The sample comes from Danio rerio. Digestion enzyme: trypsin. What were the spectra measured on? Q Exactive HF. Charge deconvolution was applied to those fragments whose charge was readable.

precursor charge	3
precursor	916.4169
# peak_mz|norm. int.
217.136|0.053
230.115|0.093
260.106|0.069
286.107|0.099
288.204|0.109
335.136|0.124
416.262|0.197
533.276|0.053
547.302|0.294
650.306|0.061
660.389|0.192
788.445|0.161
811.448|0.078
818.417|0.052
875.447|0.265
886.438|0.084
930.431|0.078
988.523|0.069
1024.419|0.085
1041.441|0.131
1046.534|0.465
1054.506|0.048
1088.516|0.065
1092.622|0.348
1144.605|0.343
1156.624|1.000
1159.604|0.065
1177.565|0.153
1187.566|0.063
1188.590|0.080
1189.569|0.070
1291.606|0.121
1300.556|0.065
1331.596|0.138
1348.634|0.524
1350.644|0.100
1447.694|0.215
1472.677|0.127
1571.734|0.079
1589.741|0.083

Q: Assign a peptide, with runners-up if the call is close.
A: YGNMLNGYQMQVGNMEEQLMQLR
Estimated confidence: 99%

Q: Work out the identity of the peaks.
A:
260.11 → int QM
288.20 → y2
335.14 → b3
416.26 → y3
547.30 → y4
660.39 → y5
788.45 → y6
1024.42 → b9-NH3
1041.44 → b9
1046.53 → y8
1177.57 → y9
1291.61 → y10
1300.56 → b11
1331.60 → y11-NH3
1348.63 → y11
1447.69 → y12

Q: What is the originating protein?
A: Keratin 91 (krt91, Q6DHB6), residues 354 to 376.